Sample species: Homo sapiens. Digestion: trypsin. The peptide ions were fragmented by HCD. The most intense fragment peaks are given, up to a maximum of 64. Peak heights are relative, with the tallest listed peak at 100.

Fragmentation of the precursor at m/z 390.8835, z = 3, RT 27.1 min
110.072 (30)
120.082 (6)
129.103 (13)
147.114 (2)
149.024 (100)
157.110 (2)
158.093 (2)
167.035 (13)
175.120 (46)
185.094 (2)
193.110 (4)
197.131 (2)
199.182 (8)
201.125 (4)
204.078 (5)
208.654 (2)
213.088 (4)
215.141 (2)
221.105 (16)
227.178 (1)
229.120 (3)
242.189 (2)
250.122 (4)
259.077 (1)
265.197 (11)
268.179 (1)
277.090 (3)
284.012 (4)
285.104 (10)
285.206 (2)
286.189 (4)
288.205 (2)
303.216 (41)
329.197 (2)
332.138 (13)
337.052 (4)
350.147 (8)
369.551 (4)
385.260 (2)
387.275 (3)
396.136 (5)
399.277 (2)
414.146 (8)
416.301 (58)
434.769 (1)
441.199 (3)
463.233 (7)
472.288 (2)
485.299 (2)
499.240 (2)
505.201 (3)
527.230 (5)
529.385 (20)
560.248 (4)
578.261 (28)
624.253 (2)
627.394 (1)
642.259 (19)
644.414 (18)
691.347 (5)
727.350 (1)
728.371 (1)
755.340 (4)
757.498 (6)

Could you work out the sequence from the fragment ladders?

The precursor at m/z 390.8835 with charge 3+ has a neutral mass of 1169.629 Da.

For the y series, read from the C-terminus and start from water plus a proton (19.018):
y1 175.120: +156.102 = R
y2 303.216: +128.096 = K
y3 416.301: +113.085 = L/I
y4 529.385: +113.084 = L/I
y5 644.414: +115.029 = D
y6 757.498: +113.084 = L/I
Delta (MH+ - last y): 413.14 = an unassigned stretch

b fragments, read from the N-terminus, starting with one proton (1.007):
b2 285.104: +284.097 = a gap, perhaps H + M(+15.99)
b3 414.146: +129.042 = E
b4 527.230: +113.084 = L/I
b5 642.259: +115.029 = D
b6 755.340: +113.081 = L/I
Remaining mass between the last b ion and MH+ - H2O: 397.29 = an unassigned stretch

So far the sequence reads [284.097 Da]ELDLLKR, with masses in place of the unread parts. Each L may be isoleucine.

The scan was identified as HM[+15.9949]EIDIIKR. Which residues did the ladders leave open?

284.097 Da is HM[+15.9949], whose residues add up to 284.094.
Its calculated mass is 1169.623 Da, and the precursor gives 1169.629.

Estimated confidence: confident
Interpreted peaks: 416.301: y3; 175.120: y1; 303.216: y2; 110.072: immonium H; 578.261: b5-CH4SO; 529.385: y4; 642.259: b5; 644.414: y5; 221.105: b2-CH4SO; 265.197: y4 2+; 285.104: b2; 199.182: internal-II-CO; 414.146: b3; 350.147: b3-CH4SO; 463.233: b4-CH4SO; 757.498: y6; 691.347: b6-CH4SO; 527.230: b4; 396.136: b3-H2O; 201.125: internal-ID-CO; 286.189: y2-NH3; 369.551: precursor-CH4SO 3+; 755.340: b6; 505.201: internal-M[+15.9949]EID; 229.120: internal-ID; 277.090: internal-M[+15.9949]E; 399.277: y3-NH3; 158.093: y1-NH3; 242.189: internal-IK; 624.253: b5-H2O; 157.110: y1-H2O; 285.206: y2-H2O; 499.240: a4; 208.654: y3 2+; 259.077: internal-M[+15.9949]E-H2O; 227.178: internal-II; 434.769: y7-H2O 2+; 727.350: a6